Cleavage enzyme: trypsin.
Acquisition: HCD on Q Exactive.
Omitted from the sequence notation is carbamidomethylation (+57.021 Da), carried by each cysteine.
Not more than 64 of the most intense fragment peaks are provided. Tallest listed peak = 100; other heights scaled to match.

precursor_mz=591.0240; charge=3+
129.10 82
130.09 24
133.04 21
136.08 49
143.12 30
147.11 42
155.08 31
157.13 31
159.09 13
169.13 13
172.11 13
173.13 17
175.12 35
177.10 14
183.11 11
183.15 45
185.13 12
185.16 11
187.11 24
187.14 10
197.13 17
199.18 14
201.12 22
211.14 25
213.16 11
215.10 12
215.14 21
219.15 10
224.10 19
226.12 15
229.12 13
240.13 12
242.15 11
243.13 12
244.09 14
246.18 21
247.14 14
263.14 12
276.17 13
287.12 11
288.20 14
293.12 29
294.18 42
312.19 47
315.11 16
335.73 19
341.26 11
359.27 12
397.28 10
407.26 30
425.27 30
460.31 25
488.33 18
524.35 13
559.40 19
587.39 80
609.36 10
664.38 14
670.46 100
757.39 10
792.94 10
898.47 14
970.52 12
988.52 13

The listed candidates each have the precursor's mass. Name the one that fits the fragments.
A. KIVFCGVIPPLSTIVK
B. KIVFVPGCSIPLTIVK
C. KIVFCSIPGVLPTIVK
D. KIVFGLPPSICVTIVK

It's B: KIVFVPGCSIPLTIVK.

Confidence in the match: 99%
Annotation: y6+ (670.46), y1-H2O+ (129.10), b5+ (587.39), PLT internal (312.19), y1+ (147.11), PLT-H2O internal (294.18), IPLT internal (425.27), y4+ (460.31), y1-NH3+ (130.09), y2+ (246.18), immonium C(cam) (133.04), a5+ (559.40), y6++ (335.73), b4+ (488.33), PGC internal (315.11), b9+ (988.52), PLTIV internal (524.35), y3+ (359.27), b9-H2O+ (970.52), b3+ (341.26)